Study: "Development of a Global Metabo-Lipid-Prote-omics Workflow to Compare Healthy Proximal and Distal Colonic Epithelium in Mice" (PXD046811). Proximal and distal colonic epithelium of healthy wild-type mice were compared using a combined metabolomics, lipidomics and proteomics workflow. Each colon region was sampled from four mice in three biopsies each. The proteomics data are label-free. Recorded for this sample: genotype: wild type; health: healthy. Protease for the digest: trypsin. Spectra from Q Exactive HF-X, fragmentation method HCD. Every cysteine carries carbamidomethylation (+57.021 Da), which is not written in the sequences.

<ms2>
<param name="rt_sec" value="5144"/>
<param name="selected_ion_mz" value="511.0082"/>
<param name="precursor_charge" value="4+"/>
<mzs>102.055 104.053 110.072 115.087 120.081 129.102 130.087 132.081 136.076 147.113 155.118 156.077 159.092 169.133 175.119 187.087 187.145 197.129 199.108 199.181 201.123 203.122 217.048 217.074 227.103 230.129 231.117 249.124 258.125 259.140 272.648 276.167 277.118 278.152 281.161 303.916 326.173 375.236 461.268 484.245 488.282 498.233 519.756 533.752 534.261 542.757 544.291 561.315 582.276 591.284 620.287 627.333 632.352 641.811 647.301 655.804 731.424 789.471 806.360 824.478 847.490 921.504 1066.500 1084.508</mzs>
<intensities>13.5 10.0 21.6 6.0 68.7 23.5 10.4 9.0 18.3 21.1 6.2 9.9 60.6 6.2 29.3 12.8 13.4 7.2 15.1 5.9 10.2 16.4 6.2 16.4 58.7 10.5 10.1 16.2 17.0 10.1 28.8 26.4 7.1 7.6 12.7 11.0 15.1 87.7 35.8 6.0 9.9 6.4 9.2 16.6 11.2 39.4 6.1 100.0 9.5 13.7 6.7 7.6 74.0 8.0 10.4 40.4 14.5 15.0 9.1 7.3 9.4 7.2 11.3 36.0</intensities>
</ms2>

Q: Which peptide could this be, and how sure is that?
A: EKNHIEDFAPEVAWVTR - 99%

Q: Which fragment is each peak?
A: 102.06 a1, 110.07 immonium H, 120.08 immonium F, 159.09 immonium W, 175.12 y1, 199.11 int PE-CO, 201.12 int VT, 227.10 int PE, 230.13 int AW-CO, 258.13 int AW, 259.14 y2-NH3, 272.65 y4-NH3^2, 276.17 y2, 281.16 y4^2, 326.17 int PEV, 375.24 y3, 498.23 b8-H2O^2, 533.75 b9-H2O^2, 542.76 b9^2, 544.29 y4-NH3, 561.32 y4, 582.28 b10-H2O^2, 591.28 b10^2, 632.35 y5, 655.80 b11^2, 731.42 y6, 1066.50 b9-H2O, 1084.51 b9

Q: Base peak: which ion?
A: For m/z 561.315, the assignment is y4: the last 4 residues (WVTR), charge 1+.

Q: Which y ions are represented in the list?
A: y1, y2, y3, y4, y5 and y6.

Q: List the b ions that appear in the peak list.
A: b9, b10 and b11.